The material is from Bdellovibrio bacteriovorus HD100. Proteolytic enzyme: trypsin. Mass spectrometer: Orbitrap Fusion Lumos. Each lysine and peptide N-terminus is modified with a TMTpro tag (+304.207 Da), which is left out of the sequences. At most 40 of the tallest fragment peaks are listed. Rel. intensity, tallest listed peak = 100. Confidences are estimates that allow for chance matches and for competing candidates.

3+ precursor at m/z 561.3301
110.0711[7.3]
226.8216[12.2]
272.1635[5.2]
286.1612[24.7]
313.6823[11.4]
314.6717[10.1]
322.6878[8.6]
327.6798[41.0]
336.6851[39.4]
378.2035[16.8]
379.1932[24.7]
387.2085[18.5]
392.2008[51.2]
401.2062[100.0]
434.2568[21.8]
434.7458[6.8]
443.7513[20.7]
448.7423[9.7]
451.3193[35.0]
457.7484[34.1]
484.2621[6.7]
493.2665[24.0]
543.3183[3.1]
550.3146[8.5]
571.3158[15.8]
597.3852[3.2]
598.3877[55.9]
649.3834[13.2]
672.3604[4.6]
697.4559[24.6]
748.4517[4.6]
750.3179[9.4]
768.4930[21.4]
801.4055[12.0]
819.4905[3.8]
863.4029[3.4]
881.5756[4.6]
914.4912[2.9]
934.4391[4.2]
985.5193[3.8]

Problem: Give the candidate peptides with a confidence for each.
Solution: EHTEIAVFK
Confidence in the match: near certain, 99%

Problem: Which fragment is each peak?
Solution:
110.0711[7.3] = imm. H
226.8216[12.2] = none
272.1635[5.2] = none
286.1612[24.7] = b2++
313.6823[11.4] = none
314.6717[10.1] = none
322.6878[8.6] = none
327.6798[41.0] = b3-H2O++
336.6851[39.4] = b3++
378.2035[16.8] = none
379.1932[24.7] = none
387.2085[18.5] = none
392.2008[51.2] = b4-H2O++
401.2062[100.0] = b4++
434.2568[21.8] = b1
434.7458[6.8] = none
443.7513[20.7] = none
448.7423[9.7] = b5-H2O++
451.3193[35.0] = y1
457.7484[34.1] = b5++
484.2621[6.7] = b6-H2O++
493.2665[24.0] = b6++
543.3183[3.1] = a2
550.3146[8.5] = none
571.3158[15.8] = b2
597.3852[3.2] = none
598.3877[55.9] = y2
649.3834[13.2] = none
672.3604[4.6] = b3
697.4559[24.6] = y3
748.4517[4.6] = none
750.3179[9.4] = none
768.4930[21.4] = y4
801.4055[12.0] = b4
819.4905[3.8] = none
863.4029[3.4] = none
881.5756[4.6] = y5
914.4912[2.9] = b5
934.4391[4.2] = none
985.5193[3.8] = b6
Probable second peptide in the scan: GSTVVAITNDMNR/3 at m/z 561.30, with 550.3146 = b3, 649.3834 = b4, 748.4517 = b5, 750.3179 = y6, 819.4905 = b6, 863.4029 = y7, 934.4391 = y8